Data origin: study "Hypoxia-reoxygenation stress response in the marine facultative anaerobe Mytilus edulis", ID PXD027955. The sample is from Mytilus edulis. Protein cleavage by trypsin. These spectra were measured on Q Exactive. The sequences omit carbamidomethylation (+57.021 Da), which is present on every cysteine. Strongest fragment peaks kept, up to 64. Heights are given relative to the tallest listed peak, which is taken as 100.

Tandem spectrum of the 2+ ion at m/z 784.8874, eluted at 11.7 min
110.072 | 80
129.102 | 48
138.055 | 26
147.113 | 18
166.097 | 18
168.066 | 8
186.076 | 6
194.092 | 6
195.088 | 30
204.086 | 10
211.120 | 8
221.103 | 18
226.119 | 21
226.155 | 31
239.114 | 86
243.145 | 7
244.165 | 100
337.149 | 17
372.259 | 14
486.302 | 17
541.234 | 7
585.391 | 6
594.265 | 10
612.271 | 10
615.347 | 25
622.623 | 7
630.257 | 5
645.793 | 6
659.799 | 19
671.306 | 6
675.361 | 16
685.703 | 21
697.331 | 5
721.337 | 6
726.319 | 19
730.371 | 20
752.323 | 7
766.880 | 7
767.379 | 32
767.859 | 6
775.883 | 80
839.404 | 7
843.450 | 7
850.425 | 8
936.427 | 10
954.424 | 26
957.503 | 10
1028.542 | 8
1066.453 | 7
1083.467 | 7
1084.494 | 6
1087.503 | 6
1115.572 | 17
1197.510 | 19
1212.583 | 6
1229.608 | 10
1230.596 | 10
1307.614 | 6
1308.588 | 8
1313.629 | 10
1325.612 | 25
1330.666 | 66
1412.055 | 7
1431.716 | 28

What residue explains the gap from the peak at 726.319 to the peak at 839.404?
Delta = 113.085; match: leucine or isoleucine (L/I) (residue mass 113.084).

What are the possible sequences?
HTTNSANLDENKPK
How sure: firm
Runners-up: none found

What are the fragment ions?
110.072: H immonium
129.102: y(1)-H2O
147.113: y(1)
211.120: a(2)
221.103: b(2)-H2O
226.155: y(2)-H2O
239.114: b(2)
243.145: int(NK)
244.165: y(2)
372.259: y(3)
486.302: y(4)
541.234: b(5)
594.265: b(6)-H2O
612.271: b(6)
615.347: y(5)
726.319: b(7)
730.371: y(6)
775.883: parent-H2O^2
839.404: b(8)
843.450: y(7)
936.427: b(9)-H2O
954.424: b(9)
957.503: y(8)
1028.542: y(9)
1066.453: b(10)-NH3
1083.467: b(10)
1115.572: y(10)
1197.510: b(11)
1212.583: y(11)-NH3
1229.608: y(11)
1307.614: b(12)-H2O
1308.588: b(12)-NH3
1313.629: y(12)-NH3
1325.612: b(12)
1330.666: y(12)
1431.716: y(13)

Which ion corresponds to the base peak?
m/z 244.165 = y(2); the last 2 residues (PK), charge 1+.